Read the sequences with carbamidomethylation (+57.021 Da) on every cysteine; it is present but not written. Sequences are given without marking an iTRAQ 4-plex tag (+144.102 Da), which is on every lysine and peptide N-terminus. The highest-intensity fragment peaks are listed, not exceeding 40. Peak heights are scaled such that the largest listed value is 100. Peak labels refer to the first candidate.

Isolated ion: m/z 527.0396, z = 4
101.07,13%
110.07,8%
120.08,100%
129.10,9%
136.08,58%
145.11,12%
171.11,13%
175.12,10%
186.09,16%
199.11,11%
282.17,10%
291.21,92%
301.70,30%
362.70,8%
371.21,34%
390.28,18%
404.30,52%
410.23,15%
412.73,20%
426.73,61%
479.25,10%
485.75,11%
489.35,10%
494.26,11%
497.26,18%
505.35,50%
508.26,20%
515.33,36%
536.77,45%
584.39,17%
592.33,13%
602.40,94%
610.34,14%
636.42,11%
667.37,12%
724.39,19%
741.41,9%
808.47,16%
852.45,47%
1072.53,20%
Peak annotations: y1 291.21; y2 404.30; y3 505.35; y4 602.40; y4++ 301.70; b1 282.17; b2 410.23; b3 497.26; b4 610.34; b5 667.37; b6 724.39; b6++ 362.70; b7 852.45; b7++ 426.73; b8++ 508.26; b9 1072.53; b9++ 536.77; y4-H2O 584.39; b3-H2O 479.25; b4-H2O 592.33; int LG 171.11; int GQ 186.09; int PT 199.11; Q immonium 101.07; H immonium 110.07; F immonium 120.08; Y immonium 136.08; intact tag 145.11
Plausible peptides:
* HQSLGGQYGVQGFPTIK, probability 0.99
Modified residues: only the fixed ones
Explained intensity: 82%
Backbone bonds with an ion: 13 of 16
From protein: Protein disulfide-isomerase A6 (Pdia6, Q922R8)
Species: Mus musculus
Measured neutral mass: 2104.129 Da

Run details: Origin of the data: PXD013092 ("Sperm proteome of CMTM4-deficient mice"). Biological source: Mus musculus. Experimental condition: material: sperm; itraq mix: Cmtm4 knockout and wild type. Digestion protease: trypsin. The instrument used was Q Exactive.